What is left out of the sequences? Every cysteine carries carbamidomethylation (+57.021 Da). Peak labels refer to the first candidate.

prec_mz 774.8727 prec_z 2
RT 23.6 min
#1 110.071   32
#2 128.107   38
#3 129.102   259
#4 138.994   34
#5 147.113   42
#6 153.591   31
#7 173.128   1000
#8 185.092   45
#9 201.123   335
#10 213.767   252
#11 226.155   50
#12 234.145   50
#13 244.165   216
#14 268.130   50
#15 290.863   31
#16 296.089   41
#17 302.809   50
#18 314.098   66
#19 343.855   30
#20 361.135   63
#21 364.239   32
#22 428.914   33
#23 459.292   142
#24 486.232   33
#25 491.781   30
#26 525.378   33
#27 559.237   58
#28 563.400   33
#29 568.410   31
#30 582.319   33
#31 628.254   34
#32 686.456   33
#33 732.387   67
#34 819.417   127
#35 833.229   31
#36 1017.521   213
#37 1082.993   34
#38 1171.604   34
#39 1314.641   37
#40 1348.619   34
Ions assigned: 129.102 y1-18 | 147.113 y1 | 173.128 a2 | 185.092 int(SP) | 201.123 b2 | 226.155 y2-18 | 244.165 y2 | 361.135 int(SSAD) | 459.292 y4 | 559.237 int(PTSSAD) | 732.387 y7 | 819.417 y8 | 1017.521 y10 | 1348.619 y13
Assignment: SIEDSPTSSADSKPK
Confidence in the match: secure
Modifications: none | Chemical formula: C63H105N17O28 | Monoisotopic mass: 1547.7315 Da | Mass error: -0.4 ppm | Share of listed intensity explained: 70% | From protein: Lon protease homolog, mitochondrial (PIM1, P36775) | Location: 842-856 | Neutral mass: 1547.731 Da | Cleavage: one end was not made by the enzyme

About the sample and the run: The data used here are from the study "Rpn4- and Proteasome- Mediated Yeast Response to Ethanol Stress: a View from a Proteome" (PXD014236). Organism: Saccharomyces cerevisiae. Conditions of this sample: medium: YPD. Digestion enzyme: trypsin. The instrument in this experiment was Q Exactive HF.